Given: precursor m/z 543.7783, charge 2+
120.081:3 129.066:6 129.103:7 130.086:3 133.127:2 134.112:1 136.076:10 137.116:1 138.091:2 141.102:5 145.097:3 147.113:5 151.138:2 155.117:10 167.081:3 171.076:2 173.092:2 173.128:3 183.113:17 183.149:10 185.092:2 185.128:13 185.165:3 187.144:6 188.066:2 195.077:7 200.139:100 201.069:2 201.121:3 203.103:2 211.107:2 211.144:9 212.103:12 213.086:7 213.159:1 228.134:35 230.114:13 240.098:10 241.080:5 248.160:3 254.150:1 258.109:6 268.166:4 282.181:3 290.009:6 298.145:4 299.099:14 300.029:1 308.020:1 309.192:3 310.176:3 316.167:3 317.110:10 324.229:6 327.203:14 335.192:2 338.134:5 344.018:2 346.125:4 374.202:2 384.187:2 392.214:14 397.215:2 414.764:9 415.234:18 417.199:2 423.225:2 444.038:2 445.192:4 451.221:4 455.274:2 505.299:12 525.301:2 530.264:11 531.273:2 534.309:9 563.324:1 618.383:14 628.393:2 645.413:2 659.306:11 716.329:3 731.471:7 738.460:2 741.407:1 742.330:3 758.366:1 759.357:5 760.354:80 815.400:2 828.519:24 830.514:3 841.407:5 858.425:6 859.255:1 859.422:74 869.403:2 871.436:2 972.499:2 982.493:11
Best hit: NLVTEDVMR[+10.0083]
Estimated confidence: very high
PTMs: a heavy SILAC label on R9
Formula: C38[13C]6H77N9[15N]4O16S
Monoisotopic mass: 1085.5415 Da
Precursor error: +0.5 ppm
Share of listed intensity explained: 49%
Backbone bonds with an ion: 8 of 8
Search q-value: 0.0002
Residues whose order the peaks leave open: none
What each peak is: [(185.13, "y1"), (185.17, "int. LV-CO"), (200.14, "a2"), (211.11, "b2-NH3"), (213.16, "int. LV"), (228.13, "b2"), (309.19, "b3-H2O"), (310.18, "b3-NH3"), (316.17, "y2"), (327.20, "b3"), (346.13, "int. TED"), (415.23, "y3"), (445.19, "int. VTED"), (530.26, "y4"), (659.31, "y5"), (760.35, "y6"), (841.41, "y7-H2O"), (859.42, "y7"), (972.50, "y8")]

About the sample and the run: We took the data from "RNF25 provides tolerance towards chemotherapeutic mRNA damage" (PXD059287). The specimen is from Homo sapiens. Sample details: strain: HAP1; material: cells; dose: 5 µM; time: 4 hours; extract: diGly (ubiquitin remnant) peptide enrichment. Digested with trypsin. Tandem mass spectra were obtained on Q Exactive Plus by means of HCD fragmentation.